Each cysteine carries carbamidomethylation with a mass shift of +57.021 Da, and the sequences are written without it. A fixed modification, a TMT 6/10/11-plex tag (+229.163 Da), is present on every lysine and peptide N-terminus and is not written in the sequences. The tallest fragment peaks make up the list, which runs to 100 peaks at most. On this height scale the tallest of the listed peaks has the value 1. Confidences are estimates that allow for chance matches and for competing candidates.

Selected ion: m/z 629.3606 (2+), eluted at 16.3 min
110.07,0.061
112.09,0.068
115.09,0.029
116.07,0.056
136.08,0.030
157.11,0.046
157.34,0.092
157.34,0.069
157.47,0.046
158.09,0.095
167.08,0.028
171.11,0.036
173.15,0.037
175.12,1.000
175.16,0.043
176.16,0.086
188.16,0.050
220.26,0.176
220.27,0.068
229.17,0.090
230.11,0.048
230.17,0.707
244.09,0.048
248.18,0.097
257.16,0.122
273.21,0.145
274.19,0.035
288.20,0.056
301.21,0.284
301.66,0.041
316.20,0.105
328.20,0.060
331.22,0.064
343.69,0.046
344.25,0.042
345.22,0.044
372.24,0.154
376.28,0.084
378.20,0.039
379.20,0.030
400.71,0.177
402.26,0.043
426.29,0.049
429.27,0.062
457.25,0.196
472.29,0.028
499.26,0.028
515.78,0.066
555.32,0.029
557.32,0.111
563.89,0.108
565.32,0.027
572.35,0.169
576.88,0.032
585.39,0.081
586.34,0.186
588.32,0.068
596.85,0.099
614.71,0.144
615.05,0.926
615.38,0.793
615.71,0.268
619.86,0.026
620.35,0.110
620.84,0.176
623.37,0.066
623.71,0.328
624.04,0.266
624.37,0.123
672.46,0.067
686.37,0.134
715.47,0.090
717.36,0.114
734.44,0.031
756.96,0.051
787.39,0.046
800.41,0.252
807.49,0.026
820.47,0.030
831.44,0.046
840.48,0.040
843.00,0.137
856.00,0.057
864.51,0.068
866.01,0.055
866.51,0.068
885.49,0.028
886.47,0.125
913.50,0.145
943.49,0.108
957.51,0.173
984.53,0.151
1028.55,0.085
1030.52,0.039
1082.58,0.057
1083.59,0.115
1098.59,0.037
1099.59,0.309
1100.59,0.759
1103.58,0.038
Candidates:
  AAGQENLAVR - near certain
Chemical formula: C50[13C]4H93N16[15N]O17
Monoisotopic mass: 1256.7040 Da
Intensity explained: 36%
Bonds covered: 9 of 9
Neutral mass: 1256.707 Da
Marked peaks:
ion	m/z
imm. R-NH3	112.09
y1-H2O	157.11
y1-NH3	158.09
y1	175.12
cleaved tag	230.17
y2-NH3	257.16
a1	273.21
y2	274.19
b1	301.21
y3-NH3	328.20
a2	344.25
y3	345.22
b2	372.24
b3	429.27
y5-NH3	555.32
b4	557.32
y5	572.35
p-H2O++	620.35
p-NH3++	620.84
b5	686.37
b6	800.41
y8	886.47
b7	913.50
y9	957.51
b8	984.53
b9	1083.59

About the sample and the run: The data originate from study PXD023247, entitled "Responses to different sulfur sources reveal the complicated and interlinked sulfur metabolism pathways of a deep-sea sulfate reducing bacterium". Organism of origin: Oceanidesulfovibrio marinus. Recorded for this sample: run type: fraction series; strain: CS1; material: cells. Enzyme: trypsin. These are HCD spectra acquired on Q Exactive Plus.